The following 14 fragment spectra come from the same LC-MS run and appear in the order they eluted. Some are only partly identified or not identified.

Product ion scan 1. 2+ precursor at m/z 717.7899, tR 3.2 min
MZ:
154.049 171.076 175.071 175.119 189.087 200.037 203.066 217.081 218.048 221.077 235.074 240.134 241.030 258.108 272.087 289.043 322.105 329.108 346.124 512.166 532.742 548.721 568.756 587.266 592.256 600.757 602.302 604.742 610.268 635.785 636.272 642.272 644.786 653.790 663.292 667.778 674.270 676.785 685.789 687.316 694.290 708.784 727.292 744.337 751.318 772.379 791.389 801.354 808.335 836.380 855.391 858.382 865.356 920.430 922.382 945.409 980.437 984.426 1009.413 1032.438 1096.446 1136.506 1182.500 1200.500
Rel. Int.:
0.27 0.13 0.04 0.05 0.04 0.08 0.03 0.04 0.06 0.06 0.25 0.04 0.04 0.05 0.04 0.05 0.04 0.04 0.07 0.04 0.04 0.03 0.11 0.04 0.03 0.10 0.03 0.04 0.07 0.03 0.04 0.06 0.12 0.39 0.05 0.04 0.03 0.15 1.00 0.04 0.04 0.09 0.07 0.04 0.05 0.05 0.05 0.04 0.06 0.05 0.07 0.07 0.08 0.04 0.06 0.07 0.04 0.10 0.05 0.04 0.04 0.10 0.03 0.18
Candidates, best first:
* SM[Oxidation]SEEKKSM[Oxidation]GSSD | 0.99
Peak labels:
171.076  b2-CH4SO
203.066  y2-H2O
221.077  y2
235.074  b2
258.108  b3-CH4SO
322.105  b3
346.124  internal SEE
512.166  y5
548.721  y10-NH3++
568.756  y11-CH4SO++
600.757  y11++
642.272  b12-H2O++
663.292  y7-CH4SO
674.270  y12++
685.789  parent-CH4SO++
708.784  parent-H2O++
727.292  y7
772.379  b7-CH4SO
791.389  y8-CH4SO
836.380  b7
855.391  y8
920.430  y9-CH4SO
984.426  y9
1096.446  y10-NH3
1136.506  y11-CH4SO
1182.500  y11-H2O
1200.500  y11

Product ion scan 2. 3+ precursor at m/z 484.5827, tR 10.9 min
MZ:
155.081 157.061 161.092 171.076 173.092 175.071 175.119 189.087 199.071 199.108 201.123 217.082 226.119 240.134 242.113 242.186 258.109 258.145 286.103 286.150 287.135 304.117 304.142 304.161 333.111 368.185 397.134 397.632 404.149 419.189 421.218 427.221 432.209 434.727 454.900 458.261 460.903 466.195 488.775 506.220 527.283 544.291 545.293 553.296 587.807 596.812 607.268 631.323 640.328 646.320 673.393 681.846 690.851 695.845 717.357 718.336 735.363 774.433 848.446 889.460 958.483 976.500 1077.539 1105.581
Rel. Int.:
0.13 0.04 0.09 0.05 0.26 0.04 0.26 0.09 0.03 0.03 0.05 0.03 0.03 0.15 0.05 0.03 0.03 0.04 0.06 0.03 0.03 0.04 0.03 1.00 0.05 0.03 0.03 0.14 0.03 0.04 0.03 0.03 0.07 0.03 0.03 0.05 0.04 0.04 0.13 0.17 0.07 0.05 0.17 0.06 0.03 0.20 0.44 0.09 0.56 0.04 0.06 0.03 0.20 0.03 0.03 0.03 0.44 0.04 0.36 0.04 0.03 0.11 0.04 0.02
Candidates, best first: unknown

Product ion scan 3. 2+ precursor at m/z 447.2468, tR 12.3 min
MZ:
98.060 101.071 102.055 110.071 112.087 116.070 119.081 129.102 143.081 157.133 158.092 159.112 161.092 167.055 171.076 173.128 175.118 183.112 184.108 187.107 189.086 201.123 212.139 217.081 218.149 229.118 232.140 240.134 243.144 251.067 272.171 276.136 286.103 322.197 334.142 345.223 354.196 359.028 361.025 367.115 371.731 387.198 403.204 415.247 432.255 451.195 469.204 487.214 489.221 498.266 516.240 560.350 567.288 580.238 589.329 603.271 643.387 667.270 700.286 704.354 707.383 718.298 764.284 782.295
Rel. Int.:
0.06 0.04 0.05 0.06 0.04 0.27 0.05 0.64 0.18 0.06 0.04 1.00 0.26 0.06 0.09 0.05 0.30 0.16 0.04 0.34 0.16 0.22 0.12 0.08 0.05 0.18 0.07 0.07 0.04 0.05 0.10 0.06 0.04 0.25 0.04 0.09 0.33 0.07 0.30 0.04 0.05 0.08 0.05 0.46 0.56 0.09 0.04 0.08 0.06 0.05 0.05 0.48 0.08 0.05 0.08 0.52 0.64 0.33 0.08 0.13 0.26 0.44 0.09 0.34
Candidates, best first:
* SVM[Oxidation]KSLGR | 0.90
Peak labels:
112.087  imm. R-NH3
158.092  y1-NH3
159.112  a2
175.118  y1
187.107  b2
232.140  y2
322.197  y6-CH4SO++
334.142  b3
345.223  y3
354.196  y6++
415.247  parent-CH4SO++
432.255  y4
560.350  y5
643.387  y6-CH4SO
707.383  y6

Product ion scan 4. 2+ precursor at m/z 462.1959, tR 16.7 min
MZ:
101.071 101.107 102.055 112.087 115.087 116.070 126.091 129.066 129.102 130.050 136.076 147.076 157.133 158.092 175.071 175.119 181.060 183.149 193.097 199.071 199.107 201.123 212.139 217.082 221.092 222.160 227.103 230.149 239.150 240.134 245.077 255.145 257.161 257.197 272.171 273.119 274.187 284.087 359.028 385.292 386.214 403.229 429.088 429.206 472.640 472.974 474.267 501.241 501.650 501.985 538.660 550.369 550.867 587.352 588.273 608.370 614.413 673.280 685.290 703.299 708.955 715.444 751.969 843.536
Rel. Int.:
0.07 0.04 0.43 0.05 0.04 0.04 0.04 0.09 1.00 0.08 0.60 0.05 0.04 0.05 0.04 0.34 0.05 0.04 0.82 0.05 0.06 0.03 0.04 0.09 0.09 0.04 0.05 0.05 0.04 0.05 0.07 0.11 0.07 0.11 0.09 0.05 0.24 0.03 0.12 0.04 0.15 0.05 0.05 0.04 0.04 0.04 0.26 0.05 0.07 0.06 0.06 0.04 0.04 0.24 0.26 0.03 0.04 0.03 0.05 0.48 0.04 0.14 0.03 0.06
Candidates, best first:
* GYDSDNPR | 0.95
Peak labels:
112.087  imm. R-NH3
136.076  imm. Y
158.092  y1-NH3
175.119  y1
193.097  a2
221.092  b2
255.145  y2-NH3
272.171  y2
386.214  y3
501.241  y4
588.273  y5
685.290  y6-H2O
703.299  y6

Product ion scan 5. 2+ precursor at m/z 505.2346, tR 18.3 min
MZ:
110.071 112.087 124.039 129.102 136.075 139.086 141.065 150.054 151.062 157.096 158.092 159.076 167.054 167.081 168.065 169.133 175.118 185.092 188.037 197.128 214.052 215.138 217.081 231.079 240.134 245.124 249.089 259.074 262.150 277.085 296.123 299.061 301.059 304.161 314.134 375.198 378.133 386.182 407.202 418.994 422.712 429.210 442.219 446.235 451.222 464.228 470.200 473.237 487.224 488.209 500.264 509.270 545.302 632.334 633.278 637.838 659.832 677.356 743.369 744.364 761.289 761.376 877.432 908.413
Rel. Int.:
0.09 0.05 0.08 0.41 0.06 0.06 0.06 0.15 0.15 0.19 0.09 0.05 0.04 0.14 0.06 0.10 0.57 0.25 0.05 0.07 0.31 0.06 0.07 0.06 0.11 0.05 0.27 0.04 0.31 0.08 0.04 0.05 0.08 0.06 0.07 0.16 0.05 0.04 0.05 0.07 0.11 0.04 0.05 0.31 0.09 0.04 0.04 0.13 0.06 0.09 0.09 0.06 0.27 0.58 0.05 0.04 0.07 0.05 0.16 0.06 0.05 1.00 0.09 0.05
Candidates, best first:
* TM[Oxidation]ESVAAER | 0.99
Peak labels:
112.087  imm. R-NH3
158.092  y1-NH3
175.118  y1
185.092  b2-CH4SO
217.081  internal ES
231.079  b2-H2O
249.089  b2
259.074  internal M[Oxidation]E-H2O
277.085  internal M[Oxidation]E
304.161  y2
314.134  b3-CH4SO
375.198  y3
378.133  b3
429.210  y4-NH3
446.235  y4
473.237  parent-CH4SO++
545.302  y5
632.334  y6
743.369  y7-H2O
761.376  y7
908.413  y8

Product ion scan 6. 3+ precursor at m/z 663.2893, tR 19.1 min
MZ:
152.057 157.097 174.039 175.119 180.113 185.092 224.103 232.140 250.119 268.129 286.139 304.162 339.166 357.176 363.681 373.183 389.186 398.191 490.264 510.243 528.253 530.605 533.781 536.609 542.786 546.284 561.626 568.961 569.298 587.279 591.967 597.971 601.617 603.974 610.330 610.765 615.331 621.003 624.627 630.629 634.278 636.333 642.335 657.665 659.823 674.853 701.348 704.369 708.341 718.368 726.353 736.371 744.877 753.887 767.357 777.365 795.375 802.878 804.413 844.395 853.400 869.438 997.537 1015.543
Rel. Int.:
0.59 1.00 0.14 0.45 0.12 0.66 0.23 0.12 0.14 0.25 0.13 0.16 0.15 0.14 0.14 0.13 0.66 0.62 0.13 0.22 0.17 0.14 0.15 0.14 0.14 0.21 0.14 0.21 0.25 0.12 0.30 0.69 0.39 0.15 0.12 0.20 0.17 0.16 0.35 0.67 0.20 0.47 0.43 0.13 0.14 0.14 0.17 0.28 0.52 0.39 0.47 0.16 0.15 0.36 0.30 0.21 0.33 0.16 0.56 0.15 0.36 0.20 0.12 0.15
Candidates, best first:
* SPTASEKS[Phospho]VKS[Phospho]PTHSER | 0.85
* SPTAS[Phospho]EKSVKS[Phospho]PTHSER | 0.05
* SPTASEKS[Phospho]VKSPTHS[Phospho]ER | 0.05
Positional isomers that this scan does not fully resolve.
Peak labels, assuming the first:
157.097  a2
175.119  y1
185.092  b2
268.129  b3-H2O
286.139  b3
304.162  y2
339.166  b4-H2O
357.176  b4
363.681  y6++
373.183  y3-H2O
398.191  y7-H3PO4++
510.243  y4-H2O
528.253  y4
630.629  parent-H3PO4+++
634.278  y16+++
701.348  b7
708.341  y6-H2O
726.353  y6
767.357  y13-H3PO4++
795.375  y7-H3PO4
802.878  y14-H3PO4++
853.400  y15-H3PO4++
869.438  b9-H3PO4
997.537  b10-H3PO4

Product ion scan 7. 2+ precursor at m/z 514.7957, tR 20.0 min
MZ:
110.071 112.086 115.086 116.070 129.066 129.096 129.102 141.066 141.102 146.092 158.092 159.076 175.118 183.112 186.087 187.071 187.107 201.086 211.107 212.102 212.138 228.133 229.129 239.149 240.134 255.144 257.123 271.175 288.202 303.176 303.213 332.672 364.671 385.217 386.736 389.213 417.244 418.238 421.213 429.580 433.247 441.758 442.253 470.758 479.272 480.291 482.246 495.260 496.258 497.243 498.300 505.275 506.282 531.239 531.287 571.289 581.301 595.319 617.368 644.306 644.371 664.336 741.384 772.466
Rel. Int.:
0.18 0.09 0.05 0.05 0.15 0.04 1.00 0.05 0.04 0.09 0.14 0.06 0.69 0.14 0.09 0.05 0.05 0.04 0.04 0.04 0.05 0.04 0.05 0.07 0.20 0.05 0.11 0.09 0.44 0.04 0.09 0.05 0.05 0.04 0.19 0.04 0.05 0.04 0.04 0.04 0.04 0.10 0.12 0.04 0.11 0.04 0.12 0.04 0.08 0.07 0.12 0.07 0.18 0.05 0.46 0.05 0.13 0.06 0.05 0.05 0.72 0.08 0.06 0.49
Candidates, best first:
* QGAKINEIR | 0.95
Peak labels:
112.086  imm. R-NH3
129.066  internal GA
158.092  a2
175.118  y1
186.087  b2
228.133  internal IN
229.129  a3
257.123  b3
271.175  y2-NH3
288.202  y2
385.217  b4
386.736  y6++
417.244  y3
441.758  y8-H2O++
442.253  y8-NH3++
480.291  b5-H2O
498.300  b5
506.282  parent-NH3++
531.287  y4
595.319  b6-NH3
644.371  y5
741.384  b7
772.466  y6

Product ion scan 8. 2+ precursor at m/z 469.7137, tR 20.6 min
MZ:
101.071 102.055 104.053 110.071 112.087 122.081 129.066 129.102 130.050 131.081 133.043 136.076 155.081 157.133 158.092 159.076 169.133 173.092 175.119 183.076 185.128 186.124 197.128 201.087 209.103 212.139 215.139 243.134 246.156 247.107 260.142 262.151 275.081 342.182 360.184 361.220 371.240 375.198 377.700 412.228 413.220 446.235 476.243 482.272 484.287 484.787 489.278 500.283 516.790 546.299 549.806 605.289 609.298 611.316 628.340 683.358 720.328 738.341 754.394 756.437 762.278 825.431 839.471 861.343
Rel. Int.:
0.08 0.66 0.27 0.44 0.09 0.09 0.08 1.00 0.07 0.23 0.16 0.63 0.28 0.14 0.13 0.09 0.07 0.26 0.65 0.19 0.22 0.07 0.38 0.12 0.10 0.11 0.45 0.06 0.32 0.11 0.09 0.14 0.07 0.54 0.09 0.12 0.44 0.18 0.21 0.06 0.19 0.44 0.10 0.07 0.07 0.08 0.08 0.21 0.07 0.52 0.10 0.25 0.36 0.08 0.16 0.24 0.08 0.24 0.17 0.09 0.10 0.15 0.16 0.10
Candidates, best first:
* EAEYAEAR | 0.95
Peak labels:
102.055  a1
112.087  imm. R-NH3
136.076  imm. Y
158.092  y1-NH3
173.092  a2
175.119  y1
183.076  b2-H2O
201.087  b2
246.156  y2
375.198  y3
446.235  y4
609.298  y5
720.328  y6-H2O
738.341  y6

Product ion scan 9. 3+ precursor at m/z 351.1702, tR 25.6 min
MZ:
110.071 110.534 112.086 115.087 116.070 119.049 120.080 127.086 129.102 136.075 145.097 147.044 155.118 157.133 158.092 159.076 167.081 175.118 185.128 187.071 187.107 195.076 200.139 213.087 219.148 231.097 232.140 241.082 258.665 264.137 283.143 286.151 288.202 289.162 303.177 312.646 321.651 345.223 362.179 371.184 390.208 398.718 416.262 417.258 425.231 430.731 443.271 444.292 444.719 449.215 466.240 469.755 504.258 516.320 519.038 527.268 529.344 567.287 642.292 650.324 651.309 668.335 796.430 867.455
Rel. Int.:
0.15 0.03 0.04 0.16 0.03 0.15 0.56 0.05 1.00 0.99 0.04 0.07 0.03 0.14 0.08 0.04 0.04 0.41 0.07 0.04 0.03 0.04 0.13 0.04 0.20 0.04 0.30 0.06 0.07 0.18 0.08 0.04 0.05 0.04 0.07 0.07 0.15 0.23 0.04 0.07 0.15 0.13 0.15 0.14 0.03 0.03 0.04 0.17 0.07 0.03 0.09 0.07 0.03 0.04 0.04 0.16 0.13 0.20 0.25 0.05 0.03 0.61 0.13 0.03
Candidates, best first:
* YFVDHNTR | 0.95
Peak labels:
110.071  imm. H
112.086  imm. R-NH3
120.080  imm. F
136.075  imm. Y
158.092  y1-NH3
175.118  y1
264.137  y4++
283.143  a2
312.646  y5-H2O++
321.651  y5++
362.179  y6-H2O++
371.184  y6++
390.208  y3
444.719  y7++
527.268  y4
642.292  y5

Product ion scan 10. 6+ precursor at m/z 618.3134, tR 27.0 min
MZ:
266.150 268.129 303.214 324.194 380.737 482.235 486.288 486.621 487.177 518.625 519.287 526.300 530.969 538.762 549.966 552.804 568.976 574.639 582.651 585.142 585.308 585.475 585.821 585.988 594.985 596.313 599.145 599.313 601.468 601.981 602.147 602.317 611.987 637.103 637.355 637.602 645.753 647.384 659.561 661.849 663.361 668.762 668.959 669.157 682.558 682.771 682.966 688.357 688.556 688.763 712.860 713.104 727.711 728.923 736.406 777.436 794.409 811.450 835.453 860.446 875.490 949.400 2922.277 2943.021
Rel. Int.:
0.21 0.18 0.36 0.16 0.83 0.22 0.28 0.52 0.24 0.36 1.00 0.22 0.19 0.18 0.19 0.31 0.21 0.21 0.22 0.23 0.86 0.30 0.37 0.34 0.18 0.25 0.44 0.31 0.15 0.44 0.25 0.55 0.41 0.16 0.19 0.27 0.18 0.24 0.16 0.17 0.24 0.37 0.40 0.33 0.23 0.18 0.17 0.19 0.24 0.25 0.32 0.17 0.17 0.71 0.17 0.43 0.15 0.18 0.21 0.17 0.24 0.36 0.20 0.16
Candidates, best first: unassigned

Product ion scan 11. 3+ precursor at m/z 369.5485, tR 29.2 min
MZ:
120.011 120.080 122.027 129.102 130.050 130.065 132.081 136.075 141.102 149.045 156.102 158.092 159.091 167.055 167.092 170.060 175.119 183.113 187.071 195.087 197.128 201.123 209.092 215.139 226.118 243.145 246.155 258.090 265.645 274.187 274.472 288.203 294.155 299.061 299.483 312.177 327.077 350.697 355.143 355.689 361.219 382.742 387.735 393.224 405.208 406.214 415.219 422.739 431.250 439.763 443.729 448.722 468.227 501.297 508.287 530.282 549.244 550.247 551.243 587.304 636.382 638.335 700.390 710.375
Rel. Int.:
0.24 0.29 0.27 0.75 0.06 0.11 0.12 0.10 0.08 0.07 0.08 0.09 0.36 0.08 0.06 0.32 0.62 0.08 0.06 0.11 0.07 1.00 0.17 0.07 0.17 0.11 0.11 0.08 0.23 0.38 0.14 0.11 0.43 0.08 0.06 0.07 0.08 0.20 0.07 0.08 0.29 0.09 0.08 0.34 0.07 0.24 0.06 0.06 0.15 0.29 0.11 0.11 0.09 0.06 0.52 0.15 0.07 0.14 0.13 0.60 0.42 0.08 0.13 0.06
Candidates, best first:
* DINKKFSVR | 0.99
Peak labels:
120.080  imm. F
158.092  y1-NH3
175.119  y1
201.123  a2
274.187  y2
361.219  y3
382.742  y6++
431.250  y7-NH3++
439.763  y7++
508.287  y4
636.382  y5

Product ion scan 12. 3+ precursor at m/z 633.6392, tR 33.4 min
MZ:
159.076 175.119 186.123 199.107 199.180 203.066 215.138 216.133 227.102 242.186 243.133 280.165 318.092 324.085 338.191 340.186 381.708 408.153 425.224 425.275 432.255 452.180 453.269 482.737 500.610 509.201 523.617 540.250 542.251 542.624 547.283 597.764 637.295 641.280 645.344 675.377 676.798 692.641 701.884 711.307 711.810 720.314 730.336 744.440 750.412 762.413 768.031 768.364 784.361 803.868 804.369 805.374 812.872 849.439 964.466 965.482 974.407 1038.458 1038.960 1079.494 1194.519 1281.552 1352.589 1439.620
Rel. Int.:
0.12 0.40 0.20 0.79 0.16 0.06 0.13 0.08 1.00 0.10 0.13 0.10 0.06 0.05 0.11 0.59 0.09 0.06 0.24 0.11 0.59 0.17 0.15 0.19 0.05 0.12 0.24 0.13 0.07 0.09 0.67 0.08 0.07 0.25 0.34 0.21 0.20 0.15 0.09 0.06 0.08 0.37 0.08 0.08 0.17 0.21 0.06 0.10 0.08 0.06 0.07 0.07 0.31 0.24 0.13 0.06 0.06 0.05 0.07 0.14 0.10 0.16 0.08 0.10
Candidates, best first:
* MTS[Phospho]PIGSGSEKSAKSPVR | 0.65
* MT[Phospho]SPIGSGSEKSAKSPVR | 0.20
Positional isomers that this scan does not fully resolve.
Peak labels, assuming the first:
175.119  y1
186.123  y3++
500.610  y15+++
645.344  y13++
701.884  y14++
744.440  y7
750.412  y15++

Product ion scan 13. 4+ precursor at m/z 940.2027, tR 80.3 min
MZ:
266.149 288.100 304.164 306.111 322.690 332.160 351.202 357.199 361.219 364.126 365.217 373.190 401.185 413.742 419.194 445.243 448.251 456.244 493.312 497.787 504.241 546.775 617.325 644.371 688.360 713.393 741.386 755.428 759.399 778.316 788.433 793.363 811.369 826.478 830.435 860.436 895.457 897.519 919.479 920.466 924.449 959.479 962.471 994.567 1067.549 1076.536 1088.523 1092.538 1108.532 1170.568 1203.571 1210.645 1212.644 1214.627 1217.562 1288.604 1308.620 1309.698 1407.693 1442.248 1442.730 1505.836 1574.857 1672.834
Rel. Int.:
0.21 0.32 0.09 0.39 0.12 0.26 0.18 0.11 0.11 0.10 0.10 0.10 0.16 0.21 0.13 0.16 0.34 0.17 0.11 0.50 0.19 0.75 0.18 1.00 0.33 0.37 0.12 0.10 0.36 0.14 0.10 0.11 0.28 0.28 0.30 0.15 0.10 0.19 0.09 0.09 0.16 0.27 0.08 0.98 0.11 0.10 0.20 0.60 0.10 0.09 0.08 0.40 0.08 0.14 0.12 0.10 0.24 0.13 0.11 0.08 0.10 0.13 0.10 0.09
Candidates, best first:
* AM[Oxidation]SLQC[Carbamidomethyl]APTEKPLSDTIKS[Phospho]PVVSEPAIS[Phospho]PVSSVR | 0.60
* AM[Oxidation]SLQC[Carbamidomethyl]APTEKPLS[Phospho]DTIKSPVVSEPAIS[Phospho]PVSSVR | 0.15
* AM[Oxidation]SLQC[Carbamidomethyl]APTEKPLSDT[Phospho]IKSPVVSEPAIS[Phospho]PVSSVR | 0.05
* AM[Oxidation]SLQC[Carbamidomethyl]APT[Phospho]EKPLSDTIKSPVVSEPAIS[Phospho]PVSSVR | 0.05
Positional isomers that this scan does not fully resolve.
Peak labels, assuming the first:
288.100  b3-H2O
306.111  b3
322.690  y6++
357.199  y7-H3PO4++
361.219  y3
364.126  internal S[Phospho]PV
401.185  b4-H2O
413.742  y8-H3PO4++
419.194  b4
448.251  y4
456.244  internal PTEK
497.787  y10-H3PO4++
546.775  y10++
644.371  y6
713.393  y7-H3PO4
778.316  b7
793.363  y7-H2O
811.369  y7
826.478  y8-H3PO4
897.519  y9-H3PO4
924.449  y8
994.567  y10-H3PO4
1092.538  y10
1203.571  y11-H2O
1210.645  y12-H3PO4
1308.620  y12
1309.698  y13-H3PO4
1407.693  y13
1505.836  y15-H3PO4
1672.834  y16-H3PO4

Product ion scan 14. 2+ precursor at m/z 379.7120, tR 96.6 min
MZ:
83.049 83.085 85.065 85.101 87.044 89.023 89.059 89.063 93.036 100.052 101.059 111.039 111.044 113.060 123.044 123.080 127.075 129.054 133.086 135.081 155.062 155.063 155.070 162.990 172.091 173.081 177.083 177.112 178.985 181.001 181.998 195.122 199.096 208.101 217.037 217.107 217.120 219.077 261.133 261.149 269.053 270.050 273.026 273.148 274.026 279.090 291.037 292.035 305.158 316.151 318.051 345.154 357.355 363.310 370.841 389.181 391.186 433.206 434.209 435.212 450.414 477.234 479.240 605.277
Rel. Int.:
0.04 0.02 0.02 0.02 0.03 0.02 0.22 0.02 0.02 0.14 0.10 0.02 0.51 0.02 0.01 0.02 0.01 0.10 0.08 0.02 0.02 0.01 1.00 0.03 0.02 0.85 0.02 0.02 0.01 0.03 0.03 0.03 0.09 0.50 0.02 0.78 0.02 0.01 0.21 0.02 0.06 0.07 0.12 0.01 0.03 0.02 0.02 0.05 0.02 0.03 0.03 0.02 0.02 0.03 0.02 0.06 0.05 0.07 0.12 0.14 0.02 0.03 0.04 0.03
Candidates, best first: no peptide assigned

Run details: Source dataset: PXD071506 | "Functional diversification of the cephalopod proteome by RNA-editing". Species in the dataset: Homo sapiens and Doryteuthis pealeii. Digestion of the proteins employed trypsin. Instrument used: Orbitrap Exploris 480. Fragmentation used: HCD.